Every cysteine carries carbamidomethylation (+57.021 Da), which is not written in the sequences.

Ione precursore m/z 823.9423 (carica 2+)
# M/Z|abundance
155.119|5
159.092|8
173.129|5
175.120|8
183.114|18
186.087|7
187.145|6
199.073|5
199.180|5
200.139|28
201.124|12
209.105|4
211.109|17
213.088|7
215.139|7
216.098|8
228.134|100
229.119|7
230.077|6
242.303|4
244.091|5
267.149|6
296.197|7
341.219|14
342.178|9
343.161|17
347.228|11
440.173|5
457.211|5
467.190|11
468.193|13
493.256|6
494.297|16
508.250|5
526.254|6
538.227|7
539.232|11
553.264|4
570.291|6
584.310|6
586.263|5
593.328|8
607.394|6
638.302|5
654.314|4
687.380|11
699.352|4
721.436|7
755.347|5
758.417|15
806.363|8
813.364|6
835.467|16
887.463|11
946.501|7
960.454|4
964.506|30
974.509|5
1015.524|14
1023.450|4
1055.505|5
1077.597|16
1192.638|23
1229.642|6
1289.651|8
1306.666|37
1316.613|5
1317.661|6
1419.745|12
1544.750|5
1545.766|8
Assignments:
- y3, 347.228
- y4, 494.297
- y6, 721.436
- y7, 835.467
- y8, 964.506
- y9, 1077.597
- y10, 1192.638
- y11, 1306.666
- y12, 1419.745
- b2, 228.134
- b3, 341.219
- b5, 570.291
- y8-H2O, 946.501
- y11-NH3, 1289.651
- b2-NH3, 211.109
- b5-NH3, 553.264
- a2, 200.139
- internal TV-CO, 173.129
- internal TV-H2O, 183.114
- internal TV, 201.124
- internal EN-CO, 216.098
- internal DI, 229.119
- internal ND, 230.077
- internal EN, 244.091
- internal NIN, 342.178
- internal IND, 343.161
Putative IDs:
- ININDIENNLFTVK (0.99)
Monoisotopic mass: 1645.8675 Da
Precursor error: +1.5 ppm
Backbone bonds with an ion: 9 of 13
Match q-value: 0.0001

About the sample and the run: Recorded for this sample: organism: Plasmodium falciparum; strain: NF54; extract: streptavidin pull-down of biotinylated proteins; method: nanoLC-MS/MS Orbitrap Exploris 480 DDA positive mode. Proteins were cut into peptides with trypsin. Method used for fragmentation: HCD.